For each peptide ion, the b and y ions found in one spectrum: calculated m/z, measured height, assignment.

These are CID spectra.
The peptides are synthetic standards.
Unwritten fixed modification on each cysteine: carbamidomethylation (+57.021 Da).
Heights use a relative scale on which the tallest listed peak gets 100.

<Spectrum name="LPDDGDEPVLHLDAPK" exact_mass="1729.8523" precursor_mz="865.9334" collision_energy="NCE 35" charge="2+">
<mz_values>244.166 315.203 326.171 430.230 441.198 446.766 495.293 498.219 543.314 559.814 594.780 613.246 617.327 645.838 651.322 680.373 703.352 708.836 742.289 744.354 760.865 792.881 793.457 809.391 839.342 892.525 938.410 989.578 1051.494 1118.620 1188.553 1233.647 1290.669 1301.637 1405.696 1416.664 1487.701 1520.723 1584.754 1617.776</mz_values>
<intensity_values>4 23 4 11 20 1 5 3 27 5 2 44 2 13 2 44 30 7 22 13 46 4 32 100 8 5 11 97 10 59 25 11 34 13 9 44 29 11 1 1</intensity_values>
<label>"y2" "y3" "b3" "y4" "b4" "y8 2+" "y9 2+" "b5" "y5" "y10 2+" "b11 2+" "b6" "y11 2+" "y12 2+" "b12 2+" "y6" "y13 2+" "b13 2+" "b7" "b14 2+" "y14 2+" "b15 2+" "y7" "y15 2+" "b8" "y8" "b9" "y9" "b10" "y10" "b11" "y11" "y12" "b12" "y13" "b13" "b14" "y14" "b15" "y15"</label>
</Spectrum>

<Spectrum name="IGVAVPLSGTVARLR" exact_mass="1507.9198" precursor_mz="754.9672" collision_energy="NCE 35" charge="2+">
<mz_values>270.181 288.203 341.218 386.743 430.259 440.287 444.304 515.341 535.327 537.340 584.862 611.369 614.410 620.380 650.424 669.914 698.425 715.457 737.456 772.479 794.477 859.511 895.525 972.595 994.593 1065.630 1069.648 1168.716 1221.731 1239.753 1334.815</mz_values>
<intensity_values>5 3 23 1 3 9 2 2 64 2 16 2 3 14 4 8 17 3 18 9 1 7 4 5 1 1 100 5 6 3 18</intensity_values>
<label>"b3" "y2" "b4" "y7 2+" "y8 2+" "b5" "y3" "y4" "y10 2+" "b6" "y11 2+" "b13 2+" "y5" "y12 2+" "b7" "y13 2+" "y14 2+" "y6" "b8" "y7" "b9" "y8" "b10" "y9" "b11" "b12" "y10" "y11" "b13" "y12" "b14"</label>
</Spectrum>

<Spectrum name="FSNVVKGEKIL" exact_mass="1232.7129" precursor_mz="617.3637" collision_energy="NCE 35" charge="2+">
<mz_values>235.108 245.186 280.176 338.195 344.224 349.151 366.706 373.281 431.227 443.292 448.219 495.274 500.314 502.324 547.287 551.816 559.345 675.382 687.440 732.404 786.508 861.446 885.577 989.541 999.620 1086.652 1102.625</mz_values>
<intensity_values>3 6 1 1 1 7 1 3 1 3 12 8 11 3 9 100 10 2 14 1 20 10 4 26 4 1 1</intensity_values>
<label>"b2" "y2" "y5 2+" "b6 2+" "y6 2+" "b3" "b7 2+" "y3" "b8 2+" "y8 2+" "b4" "b9 2+" "y9 2+" "y4" "b5" "b10 2+" "y5" "b6" "y6" "b7" "y7" "b8" "y8" "b9" "y9" "y10" "b10"</label>
</Spectrum>

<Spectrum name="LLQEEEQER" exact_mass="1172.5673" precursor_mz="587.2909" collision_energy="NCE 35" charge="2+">
<mz_values>175.119 227.175 281.135 304.162 345.656 355.234 410.178 432.220 474.207 484.277 530.749 561.263 613.319 690.305 742.362 819.348 870.420 947.406 999.463 1060.491</mz_values>
<intensity_values>3 13 1 12 1 14 1 16 100 11 19 24 8 28 5 59 6 55 6 1</intensity_values>
<label>"y1" "b2" "y4 2+" "y2" "y5 2+" "b3" "y6 2+" "y3" "y7 2+" "b4" "y8 2+" "y4" "b5" "y5" "b6" "y6" "b7" "y7" "b8" "y8"</label>
</Spectrum>